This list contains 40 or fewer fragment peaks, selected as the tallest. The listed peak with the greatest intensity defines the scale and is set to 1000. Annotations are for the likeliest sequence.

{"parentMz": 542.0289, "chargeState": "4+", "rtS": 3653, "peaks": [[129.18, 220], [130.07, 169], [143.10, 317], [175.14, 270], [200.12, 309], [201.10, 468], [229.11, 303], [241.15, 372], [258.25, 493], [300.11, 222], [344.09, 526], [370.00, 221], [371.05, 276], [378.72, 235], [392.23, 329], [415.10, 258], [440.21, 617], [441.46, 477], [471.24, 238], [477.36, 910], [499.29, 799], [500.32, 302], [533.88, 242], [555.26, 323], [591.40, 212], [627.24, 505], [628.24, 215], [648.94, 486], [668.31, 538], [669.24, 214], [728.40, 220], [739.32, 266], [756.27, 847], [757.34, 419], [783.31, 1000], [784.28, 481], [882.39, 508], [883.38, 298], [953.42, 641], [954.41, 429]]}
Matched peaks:
y6: 783.31
y8++: 477.36
b6: 756.27
b4: 499.29
y8: 953.42
y3: 440.21
y5: 668.31
y7: 882.39
b5: 627.24
b2: 258.25
y11++: 648.94
y6 M+1: 784.28
b6 M+1: 757.34
y6++: 392.23
y4: 555.26
b4 M+1: 500.32
y7 M+1: 883.38
b3: 371.05
y1: 175.14
b6-NH3: 739.32
y9++: 533.88
a4: 471.24
b6++: 378.72
a6: 728.40
b5 M+1: 628.24
y5 M+1: 669.24
y10++: 591.40
Rank 1: TRLQQELDDIAVDLDHQR
Confidence in the match: confident, 99%
Not ruled out: -
Mods: none
Chemical formula: C90H149N29O33
Calculated mass: 2164.0873 Da
Precursor error: -0.4 ppm
Intensity explained: 73%
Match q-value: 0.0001
Protein match: Myosin-9 (myh9.S, A0A1L8GGP5)
Protein's organism: Xenopus laevis
Measured neutral mass: 2164.086 Da
Order taken from the database: T1-R2, H16-Q17

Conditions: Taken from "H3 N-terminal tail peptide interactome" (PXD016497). Species sampled: Xenopus laevis. The sample: material: egg extract; extract: biotinylated H3.3 N-terminal tail peptide pull-down, streptavidin beads. Cleavage enzyme: trypsin. Instrument = Orbitrap Fusion; fragmentation = HCD. Fragment masses are of low resolution, good to about 0.5 m/z.